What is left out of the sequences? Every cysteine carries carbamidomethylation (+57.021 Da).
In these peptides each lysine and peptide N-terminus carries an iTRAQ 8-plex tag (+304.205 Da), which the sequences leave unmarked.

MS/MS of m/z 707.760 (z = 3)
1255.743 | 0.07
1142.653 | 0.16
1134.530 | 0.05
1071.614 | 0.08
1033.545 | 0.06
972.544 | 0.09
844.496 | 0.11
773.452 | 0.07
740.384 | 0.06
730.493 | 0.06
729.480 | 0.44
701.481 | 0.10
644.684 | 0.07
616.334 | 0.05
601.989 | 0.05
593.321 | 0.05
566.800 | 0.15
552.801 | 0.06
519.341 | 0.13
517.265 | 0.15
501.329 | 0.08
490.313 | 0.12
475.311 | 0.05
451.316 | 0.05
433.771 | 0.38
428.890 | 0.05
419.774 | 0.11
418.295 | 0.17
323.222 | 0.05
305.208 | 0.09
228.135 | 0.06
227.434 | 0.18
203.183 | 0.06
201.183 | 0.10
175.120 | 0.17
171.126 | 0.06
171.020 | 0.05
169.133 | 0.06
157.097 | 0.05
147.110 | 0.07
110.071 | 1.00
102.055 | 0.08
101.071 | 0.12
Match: LTPLHLAVQAGSEIIVR [very high]
Modifications: only the fixed ones
Chemical formula: C89[13C]7H165N26[15N]O26
Calculated mass: 2120.2624 Da
Bonds covered: 10 of 16
Observed mass: 2120.258 Da
Identified fragments: 101.071 is Imm-Q, 102.055 is Imm-E, 110.071 is Imm-H, 175.120 is y1, 228.135 is int. VQ, 418.295 is b1, 433.771 is b5(2+), 490.313 is b6(2+), 501.329 is b2-H2O, 519.341 is b2, 701.481 is a4, 729.480 is b4, 773.452 is y7, 844.496 is y8, 972.544 is y9, 1071.614 is y10, 1142.653 is y11, 1255.743 is y12

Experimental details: Taxonomy: Capra hircus. Conditions of this sample: strain: Anhui white goat; material: ovary; itraq mix: prepubertal and pubertal ovaries. Digestion enzyme: trypsin. Data acquired on Q Exactive HF.